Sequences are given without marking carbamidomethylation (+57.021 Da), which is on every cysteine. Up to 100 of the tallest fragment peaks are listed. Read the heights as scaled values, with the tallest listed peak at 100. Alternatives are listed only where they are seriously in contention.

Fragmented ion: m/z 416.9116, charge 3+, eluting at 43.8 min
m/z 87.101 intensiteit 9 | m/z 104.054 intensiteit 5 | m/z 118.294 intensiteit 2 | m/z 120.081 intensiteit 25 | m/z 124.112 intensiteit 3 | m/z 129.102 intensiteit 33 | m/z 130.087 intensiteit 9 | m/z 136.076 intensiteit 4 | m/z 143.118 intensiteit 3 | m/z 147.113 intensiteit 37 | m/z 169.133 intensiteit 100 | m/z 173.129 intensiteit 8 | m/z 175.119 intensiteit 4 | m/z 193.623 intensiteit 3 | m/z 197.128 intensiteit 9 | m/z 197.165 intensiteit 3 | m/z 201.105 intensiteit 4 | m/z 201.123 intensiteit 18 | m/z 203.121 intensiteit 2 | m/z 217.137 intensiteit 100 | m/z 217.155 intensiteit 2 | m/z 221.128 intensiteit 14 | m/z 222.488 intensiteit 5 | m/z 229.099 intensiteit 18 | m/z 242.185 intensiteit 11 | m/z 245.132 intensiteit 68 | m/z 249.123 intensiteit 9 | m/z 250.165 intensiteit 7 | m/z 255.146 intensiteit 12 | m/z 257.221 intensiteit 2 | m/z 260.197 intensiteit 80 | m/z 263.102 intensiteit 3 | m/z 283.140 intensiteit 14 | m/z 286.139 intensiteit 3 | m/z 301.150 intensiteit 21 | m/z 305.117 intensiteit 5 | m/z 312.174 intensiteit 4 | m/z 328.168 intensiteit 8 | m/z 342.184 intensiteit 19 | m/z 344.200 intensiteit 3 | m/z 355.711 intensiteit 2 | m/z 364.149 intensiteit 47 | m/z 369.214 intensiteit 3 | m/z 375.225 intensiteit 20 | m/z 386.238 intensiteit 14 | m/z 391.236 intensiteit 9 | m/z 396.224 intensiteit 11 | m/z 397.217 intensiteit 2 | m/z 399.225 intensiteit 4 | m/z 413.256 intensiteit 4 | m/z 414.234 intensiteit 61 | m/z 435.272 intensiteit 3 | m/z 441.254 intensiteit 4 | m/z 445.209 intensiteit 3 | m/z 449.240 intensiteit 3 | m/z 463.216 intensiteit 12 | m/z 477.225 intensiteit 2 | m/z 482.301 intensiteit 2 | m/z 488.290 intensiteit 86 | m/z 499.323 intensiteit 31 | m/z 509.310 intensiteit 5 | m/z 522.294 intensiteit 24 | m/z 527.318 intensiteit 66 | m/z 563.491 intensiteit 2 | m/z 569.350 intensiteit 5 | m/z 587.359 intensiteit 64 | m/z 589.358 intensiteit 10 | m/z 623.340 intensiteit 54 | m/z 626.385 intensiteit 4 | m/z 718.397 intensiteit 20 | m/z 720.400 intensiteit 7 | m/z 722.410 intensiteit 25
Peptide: KGDLIVTFDIK
Match confidence: confident, 99%
Lower-ranked matches: none in contention
Monoisotopic mass: 1247.7125 Da
Precursor mass error: +0.3 ppm
Explained intensity: 47%
Backbone bonds with an ion: 8 of 10
Source protein: J domain-containing protein (PSYICH_LOCUS4410, A0A9P0CR77)
Position in protein: 325-335
Taxon: Psylliodes chrysocephalus
Neutral mass: 1247.713 Da
Residues whose order the peaks leave open: K1-D3
Matched peaks: y2 at 260.20 | b5 at 527.32 | b4 at 414.23 | y5 at 623.34 | int(TFD) at 364.15 | y1 at 147.11 | y1-H2O at 129.10 | a5 at 499.32 | y6 at 722.41 | immonium F at 120.08 | y4 at 522.29 | b3 at 301.15 | y3 at 375.23 | b3-H2O at 283.14 | a4 at 386.24 | int(VTFD) at 463.22 | b4-H2O at 396.22 | y2-H2O at 242.19 | y1-NH3 at 130.09 | b5-H2O at 509.31 | y5^2+ at 312.17 | b6 at 626.39 | int(GDLI) at 399.23 | int(GDL) at 286.14 | b7-NH3^2+ at 355.71
Probably mixed in: LMVPMLK/2 at m/z 416.25, with b2 at 245.13 | b3 at 344.20 | y3 at 391.24 | b4 at 441.25 | y4 at 488.29 | y5 at 587.36 | y6 at 718.40

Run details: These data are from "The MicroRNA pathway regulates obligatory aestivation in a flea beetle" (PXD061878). organism=Psylliodes chrysocephalus. Sample conditions: material: whole body, adult females (pool of 4). Digestion enzyme: trypsin. Fragmentation by HCD; spectra measured on Q Exactive.